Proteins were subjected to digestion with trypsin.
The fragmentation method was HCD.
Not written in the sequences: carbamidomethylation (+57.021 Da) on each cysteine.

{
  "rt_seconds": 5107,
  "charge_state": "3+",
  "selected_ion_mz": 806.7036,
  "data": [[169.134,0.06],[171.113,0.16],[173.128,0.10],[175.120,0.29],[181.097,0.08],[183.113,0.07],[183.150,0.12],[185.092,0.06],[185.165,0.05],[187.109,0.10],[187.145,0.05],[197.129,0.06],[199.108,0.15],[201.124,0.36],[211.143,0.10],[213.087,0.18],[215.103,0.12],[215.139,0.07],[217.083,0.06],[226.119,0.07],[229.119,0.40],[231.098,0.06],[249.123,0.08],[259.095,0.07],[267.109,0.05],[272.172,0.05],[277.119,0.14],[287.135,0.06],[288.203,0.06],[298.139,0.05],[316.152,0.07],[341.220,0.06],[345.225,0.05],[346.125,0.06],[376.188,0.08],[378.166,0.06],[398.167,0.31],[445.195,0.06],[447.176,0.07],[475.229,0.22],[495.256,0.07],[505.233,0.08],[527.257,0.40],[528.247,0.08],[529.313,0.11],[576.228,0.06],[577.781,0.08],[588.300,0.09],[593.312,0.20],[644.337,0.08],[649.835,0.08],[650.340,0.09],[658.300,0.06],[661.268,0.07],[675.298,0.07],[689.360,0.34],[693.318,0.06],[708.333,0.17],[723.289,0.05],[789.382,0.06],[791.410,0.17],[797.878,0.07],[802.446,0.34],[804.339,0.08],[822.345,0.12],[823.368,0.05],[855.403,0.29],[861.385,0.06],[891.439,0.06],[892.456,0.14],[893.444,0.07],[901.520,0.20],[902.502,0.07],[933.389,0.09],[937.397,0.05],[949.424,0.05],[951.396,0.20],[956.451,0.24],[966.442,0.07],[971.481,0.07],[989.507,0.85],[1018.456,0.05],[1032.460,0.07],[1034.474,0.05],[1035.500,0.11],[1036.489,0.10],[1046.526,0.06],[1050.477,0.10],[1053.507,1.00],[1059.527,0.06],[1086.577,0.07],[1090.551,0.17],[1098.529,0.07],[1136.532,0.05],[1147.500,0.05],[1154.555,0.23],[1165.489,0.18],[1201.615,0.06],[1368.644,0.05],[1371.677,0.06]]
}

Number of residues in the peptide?
The peptide has 21 residues.

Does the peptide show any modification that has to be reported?
Affirmative: oxidation on M18.

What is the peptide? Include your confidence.
VEFETSEEVDVTPTFDTM(ox)GLR (firm, 99%)

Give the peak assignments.
175.120 -> y(1), 288.203 -> y(2), 345.225 -> y(3), 593.312 -> y(5), 708.333 -> y(6), 855.403 -> y(7), 956.451 -> y(8), 1053.507 -> y(9), 527.257 -> y(9)²⁺, 1154.555 -> y(10), 577.781 -> y(10)²⁺, 1368.644 -> y(12), 229.119 -> b(2), 376.188 -> b(3), 505.233 -> b(4), 693.318 -> b(6), 822.345 -> b(7), 951.396 -> b(8), 1050.477 -> b(9), 1165.489 -> b(10), 475.229 -> y(4)-NH3, 529.313 -> y(5)-CH4SO, 644.337 -> y(6)-CH4SO, 791.410 -> y(7)-CH4SO, 892.456 -> y(8)-CH4SO, 989.507 -> y(9)-CH4SO, 1035.500 -> y(9)-H2O, 1036.489 -> y(9)-NH3, 495.256 -> y(9)-CH4SO²⁺, 1090.551 -> y(10)-CH4SO, 1136.532 -> y(10)-H2O, 675.298 -> b(6)-H2O, 804.339 -> b(7)-H2O, 933.389 -> b(8)-H2O, 1032.460 -> b(9)-H2O, 201.124 -> a(2), 171.113 -> internal-GL, 181.097 -> internal-TP-H2O, 187.109 -> internal-VD-CO, 199.108 -> internal-TP, 213.087 -> internal-ET-H2O, 215.103 -> internal-VD, 217.083 -> internal-SE, 231.098 -> internal-ET, 249.123 -> internal-TF, 259.095 -> internal-EE, 277.119 -> internal-EF, 298.139 -> internal-DVT-H2O, 316.152 -> internal-DVT, 346.125 -> internal-SEE, 378.166 -> internal-FET, 445.195 -> internal-SEEV, 447.176 -> internal-ETSE

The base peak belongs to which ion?
m/z 1053.507 is labelled y(9), which refers to the last 9 residues (PTFDTMGLR), charge 1+.

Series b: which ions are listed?
b2, b3, b4, b6, b7, b8, b9 and b10.

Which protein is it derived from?
Eukaryotic initiation factor 4A-III (EIF4A3, P38919), residues 26 to 46.

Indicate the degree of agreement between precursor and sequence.
That is an error of -2.3 ppm, since the calculated m/z is 806.7054.